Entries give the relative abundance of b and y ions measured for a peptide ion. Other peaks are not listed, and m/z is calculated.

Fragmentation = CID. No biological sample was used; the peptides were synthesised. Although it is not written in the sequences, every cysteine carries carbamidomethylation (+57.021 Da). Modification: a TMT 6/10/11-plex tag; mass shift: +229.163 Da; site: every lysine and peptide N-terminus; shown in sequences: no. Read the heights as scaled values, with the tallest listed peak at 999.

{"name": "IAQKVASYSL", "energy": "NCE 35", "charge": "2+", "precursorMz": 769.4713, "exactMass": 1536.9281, "mz": [1195.688, 1156.745, 1124.651, 1069.713, 998.676, 996.593, 899.608, 703.924, 660.408, 639.335, 578.876, 542.350, 535.360, 499.842, 414.291, 343.254], "rel_int": [360, 30, 100, 50, 80, 110, 80, 999, 889, 30, 929, 90, 769, 460, 80, 150], "ann": ["y9", "b7", "y8", "b6", "b5", "y7", "b4", "b9++", "b8++", "y6", "b7++", "b3", "b6++", "b5++", "b2", "b1"]}

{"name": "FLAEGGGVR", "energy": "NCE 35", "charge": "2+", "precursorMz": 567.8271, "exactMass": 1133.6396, "mz": [960.535, 861.467, 804.445, 758.416, 747.424, 690.402, 645.331, 574.294, 561.360, 490.323, 445.252, 388.230, 377.239, 331.209, 175.119], "rel_int": [310, 539, 140, 549, 80, 859, 330, 70, 200, 340, 999, 20, 360, 10, 110], "ann": ["b8", "b7", "b6", "y8", "b5", "b4", "y7", "y6", "b3", "b2", "y5", "y4", "b1", "y3", "y1"]}

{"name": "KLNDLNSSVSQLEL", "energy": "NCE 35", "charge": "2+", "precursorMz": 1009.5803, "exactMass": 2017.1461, "mz": [1644.932, 1516.874, 1429.842, 1330.773, 1243.741, 1156.709, 1089.579, 1042.666, 944.033, 929.582, 879.512, 862.452, 822.970, 814.555, 775.420, 758.940, 715.424, 700.512, 665.890, 622.374, 589.319, 587.428], "rel_int": [10, 30, 100, 20, 30, 70, 20, 40, 999, 230, 549, 10, 519, 370, 20, 140, 160, 20, 70, 30, 10, 40], "ann": ["b11", "b10", "b9", "b8", "b7", "b6", "y10", "b5", "b13++", "b4", "b12++", "y8", "b11++", "b3", "y7", "b10++", "b9++", "b2", "b8++", "b7++", "y5", "b1"]}

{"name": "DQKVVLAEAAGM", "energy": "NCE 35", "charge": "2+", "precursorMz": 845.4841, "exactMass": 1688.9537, "mz": [1345.771, 1341.814, 1212.772, 1141.734, 1028.651, 929.582, 830.514, 770.959, 761.386, 742.448, 706.929, 673.389, 671.411, 662.318, 606.889, 571.371, 345.197], "rel_int": [40, 30, 50, 50, 70, 30, 10, 509, 20, 879, 999, 20, 739, 10, 250, 220, 50], "ann": ["y11", "b8", "b7", "b6", "b5", "b4", "b3", "b11++", "y8", "b10++", "b9++", "y11++", "b8++", "y7", "b7++", "b6++", "b1"]}

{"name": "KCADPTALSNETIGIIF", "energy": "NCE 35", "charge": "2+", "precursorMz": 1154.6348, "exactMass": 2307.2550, "mz": [1859.994, 1746.910, 1645.862, 1516.819, 1402.776, 1375.747, 1315.744, 1202.660, 1131.623, 1072.095, 1015.553, 993.525, 959.011, 933.523, 930.500, 873.958, 823.435, 818.496, 758.913, 747.459, 701.892, 658.376, 587.428], "rel_int": [10, 20, 40, 30, 40, 90, 140, 80, 30, 869, 729, 20, 959, 999, 280, 310, 330, 40, 50, 10, 40, 100, 40], "ann": ["b13", "b12", "b11", "b10", "b9", "y13", "b8", "b7", "b6", "b16++", "b15++", "y9", "b14++", "b4", "b13++", "b12++", "b11++", "b3", "b10++", "b2", "b9++", "b8++", "b1"]}

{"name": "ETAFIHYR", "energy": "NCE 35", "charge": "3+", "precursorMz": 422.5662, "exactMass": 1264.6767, "mz": [791.450, 735.394, 678.366, 588.325, 546.290, 531.298, 475.241, 464.758, 460.260, 454.243, 403.719, 368.200, 359.213, 338.182, 294.666, 238.124, 175.119], "rel_int": [200, 50, 659, 290, 10, 519, 999, 90, 80, 30, 40, 170, 30, 400, 150, 430, 50], "ann": ["b5", "y5", "b4", "y4", "b7++", "b3", "y3", "b6++", "b2", "y7++", "y6++", "y5++", "b1", "y2", "y4++", "y3++", "y1"]}

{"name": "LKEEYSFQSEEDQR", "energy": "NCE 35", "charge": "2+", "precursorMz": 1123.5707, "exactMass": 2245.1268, "mz": [1943.964, 1903.887, 1828.937, 1699.894, 1570.852, 1546.629, 1483.820, 1417.587, 1355.761, 1288.544, 1208.693, 1038.449, 1036.515, 972.486, 958.597, 952.447, 914.972, 891.380, 850.451, 829.555, 763.322, 742.414, 700.512, 676.290, 547.247, 418.204], "rel_int": [999, 50, 100, 90, 20, 80, 100, 110, 60, 160, 30, 50, 100, 100, 170, 70, 30, 20, 30, 100, 40, 20, 90, 20, 50, 30], "ann": ["b12", "y13", "b11", "b10", "b9", "y12", "b8", "y11", "b7", "y10", "b6", "y8", "b13++", "b12++", "b4", "y13++", "b11++", "y7", "b10++", "b3", "y6", "b8++", "b2", "y5", "y4", "y3"]}

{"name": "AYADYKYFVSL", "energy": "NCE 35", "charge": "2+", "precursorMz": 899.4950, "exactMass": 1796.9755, "mz": [1497.783, 1334.719, 1333.719, 1263.682, 1170.656, 1148.655, 985.592, 833.948, 813.398, 790.432, 740.897, 667.363, 650.335, 628.334, 585.832, 535.308, 465.271, 464.271, 301.207], "rel_int": [50, 50, 10, 30, 20, 300, 40, 480, 60, 939, 999, 270, 460, 10, 80, 40, 10, 60, 120], "ann": ["y10", "y9", "b7", "y8", "b6", "y7", "y6", "b10++", "b5", "b9++", "b8++", "b7++", "b4", "y5", "b6++", "b3", "y4", "b2", "b1"]}

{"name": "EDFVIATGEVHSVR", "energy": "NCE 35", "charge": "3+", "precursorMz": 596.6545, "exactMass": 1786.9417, "mz": [1290.678, 1191.609, 1068.580, 1062.567, 1005.545, 955.496, 904.498, 884.458, 833.461, 807.422, 783.411, 757.888, 726.389, 720.377, 715.375, 714.372, 657.862, 621.308, 584.328, 534.793, 498.278, 478.251, 474.240, 442.733, 392.209, 361.219, 359.213, 299.177, 274.187, 249.643, 175.119], "rel_int": [30, 40, 50, 10, 40, 260, 240, 370, 440, 90, 529, 50, 190, 999, 50, 230, 10, 250, 140, 150, 380, 190, 70, 240, 130, 190, 30, 40, 20, 50, 40], "ann": ["b10", "b9", "y10", "b8", "b7", "y9", "b6", "y8", "b5", "b13++", "y7", "b12++", "y6", "b4", "y13++", "b11++", "y12++", "b3", "y11++", "y10++", "y4", "y9++", "b2", "y8++", "y7++", "y3", "b1", "y5++", "y2", "y4++", "y1"]}

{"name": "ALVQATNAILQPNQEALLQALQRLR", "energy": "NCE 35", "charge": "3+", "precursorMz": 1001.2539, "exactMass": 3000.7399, "mz": [1821.007, 1778.003, 1649.945, 1563.906, 1414.321, 1357.779, 1352.810, 1351.277, 1310.790, 1294.735, 1245.201, 1224.751, 1181.748, 1145.653, 1111.667, 1110.711, 1095.129, 1038.108, 946.047, 927.546, 889.505, 884.542, 825.476, 813.503, 776.950, 756.484, 719.928, 712.456, 685.447, 655.899, 641.418, 591.378, 555.859, 513.360, 442.775, 414.291, 301.207], "rel_int": [30, 10, 80, 10, 330, 90, 370, 859, 10, 999, 519, 210, 749, 549, 280, 30, 190, 180, 260, 170, 140, 20, 370, 120, 20, 30, 40, 210, 20, 30, 340, 230, 40, 340, 10, 290, 100], "ann": ["b15", "y15", "y14", "b13", "b24++", "b23++", "b11", "y24++", "y11", "y23++", "y22++", "b10", "y10", "y20++", "b9", "y9", "y19++", "y18++", "y16++", "b7", "y15++", "y7", "y14++", "b6", "y13++", "y6", "y12++", "b5", "y5", "y11++", "b4", "y10++", "y9++", "b3", "y7++", "b2", "b1"]}

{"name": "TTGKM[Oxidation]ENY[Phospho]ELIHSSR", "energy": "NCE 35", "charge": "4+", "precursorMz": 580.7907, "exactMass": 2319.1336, "mz": [1084.482, 986.486, 917.957, 861.415, 846.545, 841.453, 804.873, 740.351, 737.805, 716.015, 712.410, 687.004, 664.288, 657.993, 630.299, 618.837, 611.292, 599.326, 561.815, 542.745, 497.294, 489.287, 486.242, 443.194, 432.266, 423.776, 421.230, 400.180, 356.709, 349.183, 331.218, 300.167, 262.151, 243.625, 175.119], "rel_int": [20, 20, 500, 839, 30, 100, 999, 170, 40, 80, 200, 90, 80, 290, 50, 230, 40, 410, 889, 180, 190, 50, 959, 30, 40, 180, 20, 30, 130, 420, 50, 150, 60, 440, 50], "ann": ["y8", "b12++", "b11++", "b10++", "b4", "y7", "b9++", "b8++", "y11++", "b14+++", "y6", "b13+++", "y10++", "b12+++", "y13+++", "b7++", "y12+++", "y5", "b6++", "y8++", "b5++", "b3", "y4", "y10+++", "b2", "b4++", "y7++", "y9+++", "y6++", "y3", "b1", "y5++", "y2", "y4++", "y1"]}

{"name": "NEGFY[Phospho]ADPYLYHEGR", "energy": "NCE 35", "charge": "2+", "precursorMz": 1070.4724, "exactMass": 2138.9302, "mz": [1908.804, 1779.762, 1667.689, 1642.703, 1479.640, 1463.599, 1366.555, 1220.569, 1149.532, 1106.439, 1034.505, 991.412, 920.375, 774.389, 677.346, 661.305, 530.277, 498.242, 473.256, 344.213], "rel_int": [10, 10, 50, 20, 30, 20, 20, 20, 20, 739, 999, 50, 20, 40, 20, 50, 20, 30, 60, 20], "ann": ["b13", "b12", "y13", "b11", "b10", "y11", "b9", "y10", "y9", "b7", "y8", "b6", "b5", "y6", "b4", "y5", "b3", "y4", "b2", "b1"]}

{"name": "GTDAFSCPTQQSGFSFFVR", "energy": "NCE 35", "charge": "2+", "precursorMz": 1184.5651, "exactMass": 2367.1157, "mz": [1980.891, 1947.874, 1865.864, 1800.806, 1794.827, 1713.774, 1647.758, 1566.706, 1560.726, 1509.684, 1422.652, 1400.696, 1303.643, 1294.594, 1202.595, 1166.535, 1074.537, 1065.487, 1041.473, 990.949, 968.435, 946.478, 933.436, 859.446, 824.383, 808.404, 802.425, 780.867, 721.372, 700.852, 655.356, 574.303, 568.324, 503.266, 421.256, 388.239], "rel_int": [50, 30, 819, 30, 170, 70, 380, 30, 290, 70, 160, 999, 60, 150, 100, 270, 230, 30, 10, 10, 440, 270, 20, 230, 10, 220, 60, 20, 340, 20, 90, 250, 50, 989, 30, 50], "ann": ["y17", "b16", "y16", "b15", "y15", "b14", "y14", "b13", "y13", "b12", "b11", "y12", "y11", "b10", "y10", "b9", "y9", "b8", "y18++", "y17++", "b7", "y8", "y16++", "y7", "y14++", "b6", "y6", "y13++", "b5", "y12++", "y5", "b4", "y4", "b3", "y3", "b2"]}

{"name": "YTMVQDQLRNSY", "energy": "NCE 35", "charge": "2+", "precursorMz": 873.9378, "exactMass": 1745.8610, "mz": [1354.642, 1253.594, 1208.618, 1122.554, 1095.534, 1023.485, 967.476, 895.427, 852.449, 783.401, 780.400, 739.885, 724.390, 682.863, 652.341, 625.322, 539.257, 494.281, 393.234], "rel_int": [250, 120, 80, 140, 130, 130, 999, 110, 290, 200, 999, 110, 260, 220, 50, 190, 50, 110, 110], "ann": ["y11", "y10", "b8", "y9", "b7", "y8", "b6", "y7", "b5", "b11++", "y6", "b10++", "b4", "b9++", "y5", "b3", "y4", "b2", "b1"]}